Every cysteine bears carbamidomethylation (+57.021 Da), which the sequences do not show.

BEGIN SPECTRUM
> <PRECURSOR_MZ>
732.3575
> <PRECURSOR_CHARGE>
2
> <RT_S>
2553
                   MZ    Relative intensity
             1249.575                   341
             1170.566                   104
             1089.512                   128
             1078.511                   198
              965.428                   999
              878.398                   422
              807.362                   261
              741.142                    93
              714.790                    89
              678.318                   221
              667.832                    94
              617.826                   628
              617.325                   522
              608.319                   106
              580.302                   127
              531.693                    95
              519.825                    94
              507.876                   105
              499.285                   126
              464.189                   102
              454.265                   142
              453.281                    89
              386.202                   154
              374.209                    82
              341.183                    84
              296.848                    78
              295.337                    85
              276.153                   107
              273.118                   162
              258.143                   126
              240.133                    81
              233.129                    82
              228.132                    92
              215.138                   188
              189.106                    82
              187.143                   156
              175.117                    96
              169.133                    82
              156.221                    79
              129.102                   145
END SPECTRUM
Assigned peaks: 175.117 = y(1) | 464.189 = y(3) | 678.318 = y(5) | 807.362 = y(6) | 878.398 = y(7) | 965.428 = y(8) | 1078.511 = y(9) | 1249.575 = y(11) | 215.138 = b(2) | 386.202 = b(4) | 499.285 = b(5) | 187.143 = a(2) | 228.132 = internal NL | 273.118 = internal TGN
Peptide call: LTGNLSAETICER
Reliability: firm, 99%
Alternative assignments: none
Mods: only the fixed ones
Molecular formula: C59H102N18O23S
Precursor mass error: -5.6 ppm
Intensity explained: 50%
Backbone bonds with an ion: 8 of 12
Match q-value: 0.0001
Organism: Mus musculus
Precursor neutral mass: 1462.700 Da

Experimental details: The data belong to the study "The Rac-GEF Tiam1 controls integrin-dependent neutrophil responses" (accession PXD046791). Material from Mus musculus was analysed. The sample: material: neutrophils; treatment: fMLP; bait GST-Rac1-G15A; extract: GST-Rac1-G15A pull-down, high-pH reversed-phase fractions. Proteins were cut into peptides with trypsin. Fragmentation was carried out by HCD, with Orbitrap Fusion Lumos as the instrument.